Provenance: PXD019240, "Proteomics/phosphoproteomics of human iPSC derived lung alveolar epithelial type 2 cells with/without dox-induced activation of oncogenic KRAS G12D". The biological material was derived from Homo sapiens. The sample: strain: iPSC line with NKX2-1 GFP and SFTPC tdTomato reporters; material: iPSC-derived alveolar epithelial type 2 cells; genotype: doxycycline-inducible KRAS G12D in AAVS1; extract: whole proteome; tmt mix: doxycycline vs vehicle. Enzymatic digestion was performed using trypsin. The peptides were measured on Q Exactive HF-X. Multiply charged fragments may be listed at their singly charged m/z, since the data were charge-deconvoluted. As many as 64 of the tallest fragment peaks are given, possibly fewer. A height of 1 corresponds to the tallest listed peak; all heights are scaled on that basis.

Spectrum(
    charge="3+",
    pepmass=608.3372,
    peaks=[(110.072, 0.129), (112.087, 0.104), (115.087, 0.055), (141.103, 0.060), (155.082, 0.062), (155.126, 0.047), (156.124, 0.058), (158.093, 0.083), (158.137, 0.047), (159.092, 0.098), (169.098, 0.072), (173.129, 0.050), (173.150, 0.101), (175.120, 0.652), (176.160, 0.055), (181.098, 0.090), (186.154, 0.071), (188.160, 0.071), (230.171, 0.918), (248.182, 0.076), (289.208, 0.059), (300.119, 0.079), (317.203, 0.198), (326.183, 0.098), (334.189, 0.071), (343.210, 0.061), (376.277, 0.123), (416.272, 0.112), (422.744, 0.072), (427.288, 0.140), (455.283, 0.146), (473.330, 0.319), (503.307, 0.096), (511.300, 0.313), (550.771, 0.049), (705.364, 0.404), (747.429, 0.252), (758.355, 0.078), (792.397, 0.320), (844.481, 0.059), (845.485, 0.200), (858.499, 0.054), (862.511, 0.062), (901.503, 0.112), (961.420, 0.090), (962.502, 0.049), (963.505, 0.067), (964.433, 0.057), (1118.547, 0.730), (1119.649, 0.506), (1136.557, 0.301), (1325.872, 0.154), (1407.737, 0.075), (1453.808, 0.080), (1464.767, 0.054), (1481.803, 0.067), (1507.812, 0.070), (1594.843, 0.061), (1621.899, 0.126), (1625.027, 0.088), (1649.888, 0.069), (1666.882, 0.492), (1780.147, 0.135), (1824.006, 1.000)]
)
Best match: [TMT6plex]-SVSSDSLGPPRPAPAR
Conf.: secure
PTMs: a TMT 6/10/11-plex tag on the N-terminus
Calculated mass: 1821.9900 Da
Explained intensity: 38%
Bond coverage: 9 of 15
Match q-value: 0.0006
Source protein: Calmodulin-regulated spectrin-associated protein 3 (CAMSAP3, Q9P1Y5)
Position in protein: 429-444
Precursor neutral mass: 1821.990 Da
What each peak is: 112.087: imm(R-NH3) | 158.093: y1-NH3 | 175.120: y1 | 230.171: intact tag | 289.208: a1 | 317.203: b1 | 326.183: y3-NH3 | 343.210: y3 | 416.272: b2 | 422.744: y8-NH3++ | 503.307: b3 | 511.300: y5 | 705.364: b5 | 747.429: y7-NH3 | 792.397: b6 | 844.481: y8-NH3 | 901.503: y9-NH3 | 962.502: b8 | 1407.737: y14